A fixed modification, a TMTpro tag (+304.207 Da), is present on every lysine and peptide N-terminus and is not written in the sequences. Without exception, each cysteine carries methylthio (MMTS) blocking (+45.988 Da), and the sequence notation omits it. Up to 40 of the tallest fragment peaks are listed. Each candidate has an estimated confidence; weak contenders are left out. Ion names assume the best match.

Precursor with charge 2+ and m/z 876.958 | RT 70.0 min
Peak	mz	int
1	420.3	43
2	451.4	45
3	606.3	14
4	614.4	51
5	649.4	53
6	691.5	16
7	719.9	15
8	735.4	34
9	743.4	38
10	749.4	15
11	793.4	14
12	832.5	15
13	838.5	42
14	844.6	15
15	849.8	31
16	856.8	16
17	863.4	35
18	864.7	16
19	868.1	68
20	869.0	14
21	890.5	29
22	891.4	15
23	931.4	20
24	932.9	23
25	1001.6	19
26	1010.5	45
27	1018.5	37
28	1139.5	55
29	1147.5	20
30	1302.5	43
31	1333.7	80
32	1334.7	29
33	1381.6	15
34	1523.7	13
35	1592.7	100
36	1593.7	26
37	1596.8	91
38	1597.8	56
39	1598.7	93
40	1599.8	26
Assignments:
420.3 b1
451.4 y1
606.3 b2
614.4 y2
735.4 b3
743.4 y3
863.4 b4
868.1 prec-H2O²⁺
890.5 y4
891.4 y4 iso1
1001.6 y5-NH3
1010.5 b5
1018.5 y5
1139.5 b6
1147.5 y6
1302.5 b7
1333.7 y7
1334.7 y7 iso1
Proposed peptides:
* DWEQFEYK, probability 99%
Elemental formula: C70[13C]14H119N13[15N]4O23
Monoisotopic mass: 1751.9016 Da
Intensity explained: 49%
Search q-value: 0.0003
Precursor neutral mass: 1751.901 Da

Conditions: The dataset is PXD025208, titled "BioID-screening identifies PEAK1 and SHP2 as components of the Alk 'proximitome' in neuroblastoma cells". The sample was obtained from Homo sapiens. Conditions of this sample: strain: neuroblastoma cell line expressing inducible ALK-BirA*; material: cells; extract: streptavidin pull-down of biotinylated proteins. Proteolytic enzyme: trypsin. Setup: Orbitrap Fusion Lumos, CID. Low-resolution MS/MS; allow 0.5 m/z on fragment masses.